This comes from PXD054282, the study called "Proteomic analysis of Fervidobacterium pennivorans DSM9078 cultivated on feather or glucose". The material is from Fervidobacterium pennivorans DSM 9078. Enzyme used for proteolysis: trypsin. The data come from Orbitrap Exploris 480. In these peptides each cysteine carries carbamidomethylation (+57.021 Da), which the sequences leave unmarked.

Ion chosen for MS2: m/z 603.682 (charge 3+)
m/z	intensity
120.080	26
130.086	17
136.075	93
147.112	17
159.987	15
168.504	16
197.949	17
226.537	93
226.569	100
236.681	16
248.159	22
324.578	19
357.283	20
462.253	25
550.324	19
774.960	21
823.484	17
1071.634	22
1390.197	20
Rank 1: YPLSRPLFIFIDVTK [probable]
Formula: C89H137N19O21
Monoisotopic mass: 1808.0236 Da
Intensity explained: 40%
Backbone bonds with an ion: 5 of 14
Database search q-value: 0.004
Protein: Phosphate-binding protein (Ferpe_1794, H9UEA4)
Location: 226-240
Species: Fervidobacterium pennivorans
Annotation:
120.080	26	imm F
130.086	17	y1-NH3
136.075	93	imm Y
147.112	17	y1
159.987	15	none
168.504	16	none
197.949	17	none
226.537	93	none
226.569	100	none
236.681	16	none
248.159	22	y2
324.578	19	none
357.283	20	none
462.253	25	y4
550.324	19	none
774.960	21	y13++
823.484	17	y14++
1071.634	22	none
1390.197	20	none